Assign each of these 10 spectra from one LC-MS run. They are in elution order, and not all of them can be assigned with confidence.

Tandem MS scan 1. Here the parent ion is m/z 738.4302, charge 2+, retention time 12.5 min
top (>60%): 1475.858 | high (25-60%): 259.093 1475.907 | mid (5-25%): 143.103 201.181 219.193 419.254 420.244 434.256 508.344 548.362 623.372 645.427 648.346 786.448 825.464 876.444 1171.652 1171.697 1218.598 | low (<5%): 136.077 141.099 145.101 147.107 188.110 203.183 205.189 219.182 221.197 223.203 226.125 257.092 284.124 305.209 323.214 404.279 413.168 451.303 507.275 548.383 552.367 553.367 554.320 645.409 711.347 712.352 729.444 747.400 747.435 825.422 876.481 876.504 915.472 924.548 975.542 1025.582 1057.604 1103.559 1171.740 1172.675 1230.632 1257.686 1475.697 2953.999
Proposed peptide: unassigned

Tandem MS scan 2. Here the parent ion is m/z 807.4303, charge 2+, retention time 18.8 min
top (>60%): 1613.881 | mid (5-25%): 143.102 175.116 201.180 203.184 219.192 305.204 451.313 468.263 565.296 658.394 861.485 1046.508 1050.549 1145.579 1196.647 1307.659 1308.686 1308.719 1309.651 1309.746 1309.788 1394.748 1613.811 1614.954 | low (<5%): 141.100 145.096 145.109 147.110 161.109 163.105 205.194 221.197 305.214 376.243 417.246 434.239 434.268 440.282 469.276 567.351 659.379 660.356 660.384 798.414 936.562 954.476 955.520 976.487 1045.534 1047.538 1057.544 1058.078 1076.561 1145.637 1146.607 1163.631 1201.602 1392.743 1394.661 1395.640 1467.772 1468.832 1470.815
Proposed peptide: [iTRAQ8plex]-AYVSNN[Deamidated]LSLGDR
Chance of being right: 25%
Next best: [iTRAQ8plex]-AYVSN[Deamidated]NLSLGDR 5%
Assigned peaks for the first candidate: 1613.811 -> prec, 1307.659 -> b10-NH3, 175.116 -> y1, 376.243 -> b1, 798.414 -> prec-H2O++, 660.356 -> y6, 954.476 -> b6

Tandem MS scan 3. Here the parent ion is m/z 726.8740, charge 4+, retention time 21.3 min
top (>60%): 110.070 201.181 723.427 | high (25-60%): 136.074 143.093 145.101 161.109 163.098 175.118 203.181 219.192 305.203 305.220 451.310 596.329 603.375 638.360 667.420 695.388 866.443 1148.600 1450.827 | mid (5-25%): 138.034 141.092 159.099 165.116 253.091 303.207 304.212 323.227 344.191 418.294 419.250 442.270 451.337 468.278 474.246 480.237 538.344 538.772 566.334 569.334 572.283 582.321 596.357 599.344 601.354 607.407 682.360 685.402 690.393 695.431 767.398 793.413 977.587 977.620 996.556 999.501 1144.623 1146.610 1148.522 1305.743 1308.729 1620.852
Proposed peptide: [iTRAQ8plex]-YQVHDETSQMSSIDAAIDK[iTRAQ8plex]R via the M+2 peak
Chance of being right: 75%
Next best: [iTRAQ8plex]-YQVHDETSQ[Deamidated]MSSIDAAIDK[iTRAQ8plex]R via the M+1 peak 10%
Assigned peaks for the first candidate: 110.070 -> H immonium, 596.329 -> b2, 175.118 -> y1, 136.074 -> Y immonium, 667.420 -> a3, 638.360 -> y9-NH3++, 304.212 -> y2++, 468.278 -> b1, 1148.522 -> b18++, 977.620 -> y6, 474.246 -> b5++, 690.393 -> y10++, 1620.852 -> y12-H2O, 538.772 -> b6++

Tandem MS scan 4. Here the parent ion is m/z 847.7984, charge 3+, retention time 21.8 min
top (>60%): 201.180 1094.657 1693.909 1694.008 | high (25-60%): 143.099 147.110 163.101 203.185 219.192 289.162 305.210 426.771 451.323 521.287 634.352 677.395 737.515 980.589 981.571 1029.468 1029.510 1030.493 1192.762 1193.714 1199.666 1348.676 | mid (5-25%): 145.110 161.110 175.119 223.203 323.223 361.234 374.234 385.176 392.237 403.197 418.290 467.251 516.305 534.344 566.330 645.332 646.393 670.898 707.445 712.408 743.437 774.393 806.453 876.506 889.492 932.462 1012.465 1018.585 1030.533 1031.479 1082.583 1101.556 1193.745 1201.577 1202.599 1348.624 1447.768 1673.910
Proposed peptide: [iTRAQ8plex]-K[iTRAQ8plex]N[Deamidated]EIVFTAPTGEEINNR
Chance of being right: 99%
Assigned peaks: 1094.657 -> b4, 981.571 -> b3, 1029.510 -> y9, 426.771 -> b2++, 737.515 -> b1, 305.210 -> intact tag, 289.162 -> y2, 645.332 -> y5, 403.197 -> y3, 670.898 -> b6++, 1012.465 -> y9-NH3, 1193.745 -> b5, 175.119 -> y1, 1348.624 -> y12, 1201.577 -> y11

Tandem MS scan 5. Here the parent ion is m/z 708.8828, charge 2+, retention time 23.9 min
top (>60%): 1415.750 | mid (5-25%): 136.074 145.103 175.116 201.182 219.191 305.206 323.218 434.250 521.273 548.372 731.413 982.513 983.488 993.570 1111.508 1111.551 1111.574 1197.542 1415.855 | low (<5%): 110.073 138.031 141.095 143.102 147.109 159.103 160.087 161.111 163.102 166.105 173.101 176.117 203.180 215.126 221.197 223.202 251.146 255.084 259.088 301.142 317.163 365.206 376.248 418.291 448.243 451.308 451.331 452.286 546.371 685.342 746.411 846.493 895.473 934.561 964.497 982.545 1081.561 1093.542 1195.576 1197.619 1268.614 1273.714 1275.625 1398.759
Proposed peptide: [iTRAQ8plex]-ESPLYFAER via the M+1 peak
Chance of being right: 30%
Assigned peaks: 1415.750 -> prec, 175.116 -> y1, 136.074 -> Y immonium, 434.250 -> b1, 982.513 -> y8, 731.413 -> b4, 895.473 -> y7, 448.243 -> y7++, 176.117 -> y1 iso1, 964.497 -> y8-H2O, 685.342 -> y5

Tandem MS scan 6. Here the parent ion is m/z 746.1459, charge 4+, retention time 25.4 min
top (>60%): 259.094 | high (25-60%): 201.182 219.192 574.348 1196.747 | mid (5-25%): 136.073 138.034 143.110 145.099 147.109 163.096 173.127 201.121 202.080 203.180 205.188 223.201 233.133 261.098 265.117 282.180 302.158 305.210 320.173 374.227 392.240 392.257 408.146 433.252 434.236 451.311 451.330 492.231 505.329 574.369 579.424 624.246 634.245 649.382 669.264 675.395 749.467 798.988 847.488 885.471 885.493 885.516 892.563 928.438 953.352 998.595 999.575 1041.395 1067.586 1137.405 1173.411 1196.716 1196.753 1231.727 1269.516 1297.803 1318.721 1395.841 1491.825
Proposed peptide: YEDNFDSTSNLVVTVTPTDK[iTRAQ8plex]K[iTRAQ8plex]
Chance of being right: 70%
Assigned peaks: 1196.747 -> y5, 265.117 -> a2, 136.073 -> Y immonium, 451.311 -> y1, 1297.803 -> y6, 669.264 -> b5, 408.146 -> b3, 798.988 -> y9++, 749.467 -> y8++, 1173.411 -> b10, 1041.395 -> b9-H2O

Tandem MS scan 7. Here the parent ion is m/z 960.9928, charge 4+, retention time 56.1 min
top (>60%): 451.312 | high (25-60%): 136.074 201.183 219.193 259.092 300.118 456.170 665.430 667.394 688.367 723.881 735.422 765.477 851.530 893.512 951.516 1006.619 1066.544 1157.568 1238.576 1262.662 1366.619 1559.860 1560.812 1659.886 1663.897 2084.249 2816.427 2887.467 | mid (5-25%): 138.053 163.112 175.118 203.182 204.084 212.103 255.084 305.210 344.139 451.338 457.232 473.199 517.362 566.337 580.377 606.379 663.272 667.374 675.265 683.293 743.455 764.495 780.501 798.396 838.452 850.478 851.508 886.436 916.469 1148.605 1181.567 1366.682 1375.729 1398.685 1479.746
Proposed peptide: [iTRAQ8plex]-STLEDTDN[Deamidated]GQLEDIDIIPNEDMLLALSEK[iTRAQ8plex]
Chance of being right: 85%
Assigned peaks: 667.394 -> y3, 1366.619 -> b10, 735.422 -> b4, 1238.576 -> b9, 1663.897 -> y12, 851.508 -> y5, 606.379 -> b3, 1181.567 -> b8

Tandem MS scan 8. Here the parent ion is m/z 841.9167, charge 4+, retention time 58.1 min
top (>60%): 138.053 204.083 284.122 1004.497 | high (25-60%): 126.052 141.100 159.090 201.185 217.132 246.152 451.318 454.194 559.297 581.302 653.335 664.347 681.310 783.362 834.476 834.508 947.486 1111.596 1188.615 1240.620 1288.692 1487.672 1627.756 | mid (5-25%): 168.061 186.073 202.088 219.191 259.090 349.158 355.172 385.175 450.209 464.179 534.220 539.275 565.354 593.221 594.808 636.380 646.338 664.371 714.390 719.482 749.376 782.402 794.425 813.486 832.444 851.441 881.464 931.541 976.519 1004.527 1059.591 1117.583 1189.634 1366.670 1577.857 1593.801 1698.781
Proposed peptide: [iTRAQ8plex]-STLLDPFSSDIWAPFGSNNEVSSFTN[Deamidated]AR
Chance of being right: 25%
Assigned peaks: 834.476 -> b5, 246.152 -> y2, 159.090 -> W immonium, 783.362 -> y7, 1627.756 -> y15, 1698.781 -> y16, 931.541 -> b6

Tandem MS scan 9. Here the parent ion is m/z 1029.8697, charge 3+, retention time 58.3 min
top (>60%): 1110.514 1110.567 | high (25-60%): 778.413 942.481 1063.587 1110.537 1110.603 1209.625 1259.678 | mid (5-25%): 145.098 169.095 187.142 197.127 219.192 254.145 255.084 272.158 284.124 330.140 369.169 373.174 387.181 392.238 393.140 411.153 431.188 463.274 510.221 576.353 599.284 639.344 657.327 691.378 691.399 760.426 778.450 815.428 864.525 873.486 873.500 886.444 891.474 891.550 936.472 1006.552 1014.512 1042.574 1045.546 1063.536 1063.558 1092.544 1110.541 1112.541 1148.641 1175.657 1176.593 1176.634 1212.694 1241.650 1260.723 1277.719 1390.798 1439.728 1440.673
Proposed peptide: [iTRAQ8plex]-SALDSIDGITIGSLDDVPAGPMTSFFR via the M+1 peak
Chance of being right: 90%
Assigned peaks: 1259.678 -> b10-H2O, 778.413 -> b5, 1209.625 -> y11, 1176.634 -> b9, 1006.552 -> b7, 691.399 -> b4, 1148.641 -> a9, 463.274 -> b2, 1110.541 -> y10, 1063.558 -> b8, 272.158 -> int GIT, 760.426 -> b5-H2O, 392.238 -> b1, 373.174 -> int SIDG, 657.327 -> y5, 873.500 -> b6-H2O, 1092.544 -> y10-H2O, 1045.546 -> b8-H2O, 1390.798 -> b11

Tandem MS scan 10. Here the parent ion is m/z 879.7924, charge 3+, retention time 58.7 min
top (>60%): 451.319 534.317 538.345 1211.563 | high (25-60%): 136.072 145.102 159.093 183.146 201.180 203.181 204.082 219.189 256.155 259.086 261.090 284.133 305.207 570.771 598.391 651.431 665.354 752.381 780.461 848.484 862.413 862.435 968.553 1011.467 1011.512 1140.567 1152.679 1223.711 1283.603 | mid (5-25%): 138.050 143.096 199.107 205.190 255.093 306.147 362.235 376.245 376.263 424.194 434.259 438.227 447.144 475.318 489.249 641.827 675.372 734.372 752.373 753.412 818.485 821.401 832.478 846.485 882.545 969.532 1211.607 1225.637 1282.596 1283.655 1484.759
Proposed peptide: [iTRAQ8plex]-ASAMSQMEAAMAALSTELSK[iTRAQ8plex] via the M+1 peak
Chance of being right: 99%
Assigned peaks: 451.319 -> y1, 1211.563 -> b9, 538.345 -> y2, 534.317 -> b3, 1283.603 -> b10 iso1, 665.354 -> b4, 651.431 -> y3, 1011.467 -> b7, 862.435 -> b6-H2O, 780.461 -> y4, 968.553 -> y6, 1152.679 -> y8, 1223.711 -> y9, 752.381 -> b5, 376.245 -> b1, 734.372 -> b5-H2O, 1282.596 -> b10

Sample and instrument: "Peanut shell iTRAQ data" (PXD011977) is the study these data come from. The sample was obtained from Arachis hypogaea. Digestion: trypsin. Instrument used: TripleTOF 5600.